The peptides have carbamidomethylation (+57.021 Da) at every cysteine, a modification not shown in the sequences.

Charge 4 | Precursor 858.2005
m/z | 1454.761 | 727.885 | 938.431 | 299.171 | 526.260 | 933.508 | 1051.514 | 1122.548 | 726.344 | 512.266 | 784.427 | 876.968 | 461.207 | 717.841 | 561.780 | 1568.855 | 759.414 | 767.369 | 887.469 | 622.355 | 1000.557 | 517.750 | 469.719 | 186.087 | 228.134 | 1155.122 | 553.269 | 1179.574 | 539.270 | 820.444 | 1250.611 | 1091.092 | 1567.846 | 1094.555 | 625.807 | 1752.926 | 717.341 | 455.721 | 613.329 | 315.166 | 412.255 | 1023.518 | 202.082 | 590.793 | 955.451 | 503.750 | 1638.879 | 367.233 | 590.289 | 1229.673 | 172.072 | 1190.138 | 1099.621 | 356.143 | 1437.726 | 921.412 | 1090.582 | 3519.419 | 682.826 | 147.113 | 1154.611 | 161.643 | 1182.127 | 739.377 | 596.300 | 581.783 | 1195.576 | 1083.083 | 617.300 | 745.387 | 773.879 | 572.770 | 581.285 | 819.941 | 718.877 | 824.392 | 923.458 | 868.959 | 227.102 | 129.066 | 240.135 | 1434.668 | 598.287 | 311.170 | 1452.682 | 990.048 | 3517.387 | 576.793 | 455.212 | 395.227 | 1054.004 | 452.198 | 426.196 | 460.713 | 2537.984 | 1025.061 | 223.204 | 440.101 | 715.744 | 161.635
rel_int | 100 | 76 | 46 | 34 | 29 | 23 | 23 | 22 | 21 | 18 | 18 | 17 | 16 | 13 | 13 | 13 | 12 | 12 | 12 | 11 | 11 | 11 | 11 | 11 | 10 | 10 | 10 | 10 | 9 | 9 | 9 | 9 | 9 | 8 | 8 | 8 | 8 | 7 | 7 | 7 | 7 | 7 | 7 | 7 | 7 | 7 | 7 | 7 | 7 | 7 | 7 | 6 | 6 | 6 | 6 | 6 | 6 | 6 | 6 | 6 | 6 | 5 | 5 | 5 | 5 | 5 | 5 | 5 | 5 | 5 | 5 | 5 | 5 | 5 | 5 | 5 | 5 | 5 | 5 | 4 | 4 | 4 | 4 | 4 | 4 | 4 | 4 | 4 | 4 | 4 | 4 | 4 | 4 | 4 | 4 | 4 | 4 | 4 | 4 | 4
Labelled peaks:
y1 +K	147.113
y5	622.355
y6 +H	759.414
y7 +Q	887.469
y8 +I	1000.557
y9 +V	1099.621
y12 +PEE	1454.761
y12²⁺	727.885
y13 +L	1567.846
y13²⁺	784.427
y14 +A	1638.879
y14²⁺	819.941
y15 +N	1752.926
y15²⁺	876.968
y16²⁺ +L	933.508
y17²⁺ +L	990.048
y19²⁺ +NS	1090.582
y21²⁺ +GA	1154.611
y22²⁺ +A	1190.138
b7	767.369
b8 +G	824.392
b9 +N	938.431
b9²⁺	469.719
b10 +L	1051.514
b10²⁺	526.260
b11 +A	1122.548
b11²⁺	561.780
b12 +G	1179.574
b12²⁺	590.289
b13 +A	1250.611
b13²⁺	625.807
b14²⁺ +N	682.826
b15²⁺ +S	726.344
y12-NH3	1437.726
y12-H2O²⁺	718.877
y18-NH3²⁺	1025.061
b9-NH3	921.412
b9-H2O²⁺	460.713
b9-NH3²⁺	461.207
b10-NH3²⁺	517.750
b11-NH3²⁺	553.269
b12-H2O²⁺	581.285
b12-NH3²⁺	581.783
b13-NH3²⁺	617.300
b15-NH3	1434.668
b15-H2O²⁺	717.341
b15-NH3²⁺	717.841
b16-H2O²⁺	773.879
b19-NH3²⁺	923.458
a7	739.377
a10	1023.518
a11	1094.555
int(AG)	129.066
int(GN)	172.072
int(AN)	186.087
int(NS)	202.082
int(PE)	227.102
int(NL)	228.134
int(NLA)	299.171
int(NSL)	315.166
int(PEE)	356.143
int(LLNA)	412.255
int(PEEV)	455.212
b12²⁺ iso1	590.793
y19²⁺ iso1	1091.092
y21²⁺ iso1	1155.122
y13 iso1	1568.855
First choice: TN(-17.03)DRPSIGNLAGANSLLNALPEEVIQHTFNLK (0.65)
Precursor neutral mass: 3428.773 Da

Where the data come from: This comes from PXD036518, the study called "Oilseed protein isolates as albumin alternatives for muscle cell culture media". Sample details: organism: Glycine max; material: soybean protein isolate; extract: alkaline extraction, acid precipitation, soluble at pH 7.2, ultrafiltration 3 kDa. The protease used was trypsin. Which instrument and fragmentation? Orbitrap Exploris 480 and HCD.